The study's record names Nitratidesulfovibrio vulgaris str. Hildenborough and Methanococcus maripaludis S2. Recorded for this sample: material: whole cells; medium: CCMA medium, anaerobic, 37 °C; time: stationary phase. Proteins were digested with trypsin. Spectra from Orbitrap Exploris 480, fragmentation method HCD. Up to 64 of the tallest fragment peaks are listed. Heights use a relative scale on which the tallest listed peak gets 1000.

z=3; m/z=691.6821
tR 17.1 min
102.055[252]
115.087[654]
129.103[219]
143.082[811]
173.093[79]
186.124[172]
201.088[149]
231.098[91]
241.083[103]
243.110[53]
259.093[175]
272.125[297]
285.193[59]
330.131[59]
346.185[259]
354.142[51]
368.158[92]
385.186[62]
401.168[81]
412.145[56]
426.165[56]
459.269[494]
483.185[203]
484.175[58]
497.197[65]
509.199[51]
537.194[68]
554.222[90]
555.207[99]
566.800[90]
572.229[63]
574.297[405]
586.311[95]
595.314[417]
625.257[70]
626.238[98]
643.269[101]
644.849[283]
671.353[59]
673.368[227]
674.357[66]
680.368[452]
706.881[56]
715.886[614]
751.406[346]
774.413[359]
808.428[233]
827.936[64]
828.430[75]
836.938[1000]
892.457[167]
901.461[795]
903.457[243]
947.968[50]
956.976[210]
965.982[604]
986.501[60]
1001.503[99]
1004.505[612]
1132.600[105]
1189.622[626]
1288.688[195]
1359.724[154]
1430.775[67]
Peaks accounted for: 836.938 (y18++) | 143.082 (b2) | 901.461 (y19++) | 115.087 (a2) | 1189.622 (y12) | 715.886 (y15++) | 1004.505 (y10) | 965.982 (y20++) | 459.269 (y5) | 680.368 (y14++) | 595.314 (y12++) | 574.297 (y6) | 774.413 (y8) | 751.406 (y16++) | 272.125 (b3) | 644.849 (y13++) | 346.185 (y4) | 102.055 (Imm-E) | 903.457 (y9) | 808.428 (y17++) | 673.368 (y7) | 956.976 (y20-H2O++) | 1288.688 (y13) | 259.093 (int. EE) | 186.124 (int. GK) | 892.457 (y19-H2O++) | 1359.724 (y14) | 201.088 (int. AE) | 1132.600 (y11) | 241.083 (int. EE-H2O) | 643.269 (b7) | 555.207 (b6-NH3) | 1001.503 (y21++) | 626.238 (b7-NH3) | 586.311 (y12-H2O++) | 231.098 (int. TE) | 566.800 (y11++) | 554.222 (b6-H2O) | 401.168 (b4) | 173.093 (int. AE-CO) | 828.430 (y18-NH3++) | 625.257 (b7-H2O) | 1430.775 (y15) | 827.936 (y18-H2O++) | 572.229 (b6) | 986.501 (y10-H2O) | 285.193 (int. VGK) | 330.131 (int. AEE) | 706.881 (y15-H2O++) | 243.110 (int. GNA)
Proposed sequence: AAEEGNAAAVGKTETVDLGGGR
Reliability: 99%
Elemental formula: C84H141N27O34
Calculated mass: 2072.0134 Da
Share of listed intensity explained: 92%
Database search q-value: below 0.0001
Source protein: Peptidase, M16 family (DVU_1430, Q72C54)
Residues: 456-477
Species: Nitratidesulfovibrio vulgaris
Measured neutral mass: 2072.024 Da
Order not shown by the fragments: G19-R22